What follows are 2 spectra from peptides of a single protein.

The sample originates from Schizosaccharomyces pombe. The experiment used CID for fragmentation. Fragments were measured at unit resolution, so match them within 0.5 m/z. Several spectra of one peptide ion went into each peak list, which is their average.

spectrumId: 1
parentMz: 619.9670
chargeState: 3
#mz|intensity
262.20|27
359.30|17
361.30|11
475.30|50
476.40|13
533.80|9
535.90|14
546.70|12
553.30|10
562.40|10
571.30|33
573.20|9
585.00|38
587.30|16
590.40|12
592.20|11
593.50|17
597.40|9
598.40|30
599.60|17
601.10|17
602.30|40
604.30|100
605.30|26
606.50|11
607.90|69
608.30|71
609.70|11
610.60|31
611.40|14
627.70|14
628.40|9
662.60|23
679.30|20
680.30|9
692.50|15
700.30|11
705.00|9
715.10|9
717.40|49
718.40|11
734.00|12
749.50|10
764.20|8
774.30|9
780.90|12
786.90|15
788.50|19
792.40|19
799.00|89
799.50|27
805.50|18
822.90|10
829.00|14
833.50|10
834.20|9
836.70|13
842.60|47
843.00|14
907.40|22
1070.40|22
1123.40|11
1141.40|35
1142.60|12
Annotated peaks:
262.20	y2
359.30	y6^2+
361.30	y3
475.30	y4
533.80	y9^2+
535.90	b9^2+
562.40	b10-H2O^2+
571.30	b10^2+
587.30	y5-NH3
590.40	y10^2+
604.30	y5
605.30	y5 iso1
679.30	b6
680.30	b6 iso1
692.50	b12^2+
717.40	y6
718.40	y6 iso1
749.50	b13^2+
788.50	y7
792.40	b7
799.00	b14^2+
805.50	y14^2+
833.50	b15-H2O^2+
842.60	b15^2+
907.40	b8
1070.40	b9
1141.40	b10
1142.60	b10 iso1
Leading candidate: FTTEAEIDYAIENVSR (confidence 99%)

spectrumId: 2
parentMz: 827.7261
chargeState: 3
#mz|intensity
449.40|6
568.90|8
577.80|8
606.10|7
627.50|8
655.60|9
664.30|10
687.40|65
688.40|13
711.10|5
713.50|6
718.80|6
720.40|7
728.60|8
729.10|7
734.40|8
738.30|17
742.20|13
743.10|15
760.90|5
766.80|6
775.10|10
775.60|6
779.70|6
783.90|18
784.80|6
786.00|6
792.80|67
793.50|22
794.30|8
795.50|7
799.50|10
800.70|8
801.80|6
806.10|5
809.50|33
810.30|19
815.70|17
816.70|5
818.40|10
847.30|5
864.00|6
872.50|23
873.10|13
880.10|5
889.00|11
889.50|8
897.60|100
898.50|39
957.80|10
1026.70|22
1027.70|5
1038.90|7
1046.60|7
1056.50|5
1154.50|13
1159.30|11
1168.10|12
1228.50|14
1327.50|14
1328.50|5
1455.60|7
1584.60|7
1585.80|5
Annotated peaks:
449.40	y8^2+
577.80	y10^2+
627.50	y11^2+
655.60	b12-H2O^2+
664.30	b12^2+
687.40	y6
688.40	y6 iso1
713.50	y13^2+
720.40	b6-H2O
728.60	b13^2+
738.30	b6
783.90	b14-H2O^2+
792.80	b14^2+
872.50	y16^2+
889.00	b16-H2O^2+
897.60	y8
898.50	y8 iso1
957.80	y18^2+
1026.70	y9
1027.70	y9 iso1
1038.90	y19^2+
1056.50	b9
1154.50	y10
1159.30	b21-H2O^2+
1228.50	b11
1327.50	b12
1328.50	b12 iso1
1455.60	b13
1584.60	b14
Leading candidate: EQM[+15.9949]YGLGNM[+15.9949]TAVQEPIPENSLK (confidence 99%)

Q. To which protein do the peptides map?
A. Probable cysteine desulfurase, mitochondrial (SPBC21D10.11c, O74351).

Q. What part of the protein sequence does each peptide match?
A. EQMYGLGNMTAVQEPIPENSLK (63-84), FTTEAEIDYAIENVSR (457-472).

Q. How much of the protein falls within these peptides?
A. The peptides include 38 of the 501 residues of the protein (8%).